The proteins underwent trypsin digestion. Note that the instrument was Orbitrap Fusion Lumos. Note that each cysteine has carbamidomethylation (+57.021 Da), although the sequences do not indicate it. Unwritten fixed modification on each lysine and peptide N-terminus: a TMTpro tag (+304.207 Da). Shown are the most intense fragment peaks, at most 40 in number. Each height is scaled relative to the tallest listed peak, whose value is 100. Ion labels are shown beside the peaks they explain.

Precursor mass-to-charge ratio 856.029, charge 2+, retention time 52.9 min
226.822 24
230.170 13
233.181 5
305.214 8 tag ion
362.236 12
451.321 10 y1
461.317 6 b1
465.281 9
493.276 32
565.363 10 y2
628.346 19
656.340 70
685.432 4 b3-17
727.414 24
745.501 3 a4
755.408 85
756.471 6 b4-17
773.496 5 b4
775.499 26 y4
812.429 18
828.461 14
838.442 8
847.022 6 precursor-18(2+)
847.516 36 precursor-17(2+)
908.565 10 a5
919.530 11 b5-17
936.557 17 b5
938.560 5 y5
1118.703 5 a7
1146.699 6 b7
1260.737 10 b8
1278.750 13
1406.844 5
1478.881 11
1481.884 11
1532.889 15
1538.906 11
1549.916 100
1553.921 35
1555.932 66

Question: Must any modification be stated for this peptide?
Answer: No, none to report.

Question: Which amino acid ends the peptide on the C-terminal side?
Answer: It is lysine (K).

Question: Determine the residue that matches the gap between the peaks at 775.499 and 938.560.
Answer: The two peaks differ by 163.061; this matches tyrosine (Y), residue mass 163.063.

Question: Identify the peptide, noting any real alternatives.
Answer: RQLAYPINK (99%)

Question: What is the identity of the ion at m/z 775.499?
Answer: m/z 775.499 = y4; the last 4 residues (PINK), charge 1+.

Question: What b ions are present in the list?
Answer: b1, b4, b5, b7 and b8.

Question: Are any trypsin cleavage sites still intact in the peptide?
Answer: 1, namely after R1.